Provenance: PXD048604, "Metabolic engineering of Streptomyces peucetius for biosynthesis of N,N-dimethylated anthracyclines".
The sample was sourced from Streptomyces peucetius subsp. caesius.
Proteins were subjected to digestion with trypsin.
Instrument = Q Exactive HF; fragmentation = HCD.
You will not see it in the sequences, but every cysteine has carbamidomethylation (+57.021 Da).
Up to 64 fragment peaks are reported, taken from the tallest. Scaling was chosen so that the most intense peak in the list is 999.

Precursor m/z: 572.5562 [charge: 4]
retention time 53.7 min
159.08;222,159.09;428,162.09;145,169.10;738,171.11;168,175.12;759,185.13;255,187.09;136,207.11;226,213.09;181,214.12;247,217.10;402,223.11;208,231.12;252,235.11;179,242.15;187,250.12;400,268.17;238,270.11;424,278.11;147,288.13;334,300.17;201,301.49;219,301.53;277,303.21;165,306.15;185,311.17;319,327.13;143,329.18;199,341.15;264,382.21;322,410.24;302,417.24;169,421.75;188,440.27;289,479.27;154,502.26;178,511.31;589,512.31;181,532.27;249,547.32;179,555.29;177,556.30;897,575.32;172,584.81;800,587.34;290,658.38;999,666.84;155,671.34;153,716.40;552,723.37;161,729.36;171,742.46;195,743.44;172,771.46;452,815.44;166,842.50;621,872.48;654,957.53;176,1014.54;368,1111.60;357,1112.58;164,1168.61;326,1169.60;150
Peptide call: FSALGVPAVNYGPGDALFAHKR
Assignment confidence: 99%
Modifications: none
Calculated mass: 2286.1909 Da
Share of listed intensity explained: 67%
Bonds covered: 15 of 21
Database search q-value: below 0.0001
Source protein: Succinyl-diaminopimelate desuccinylase (dapE, A0ABY6IBW5)
Precursor neutral mass: 2286.196 Da
What each peak is:
175.12,y1
303.21,y2
440.27,y3
511.31,y4
658.38,y5
771.46,y6
842.50,y7
421.75,y7++
957.53,y8
479.27,y8++
1014.54,y9
1111.60,y10
556.30,y10++
1168.61,y11
584.81,y11++
723.37,y13++
235.11,b2
306.15,b3
575.32,b6
217.10,b2-H2O
288.13,b3-H2O
207.11,a2
547.32,a6
159.08,int. SA
169.10,int. PA
171.11,int. LG
185.13,int. AL
214.12,int. VN
242.15,int. ALG
250.12,int. NY-CO
268.17,int. VPA
270.11,int. PGD
278.11,int. NY
327.13,int. GPGD
329.18,int. SALG
341.15,int. PGDA
382.21,int. PAVN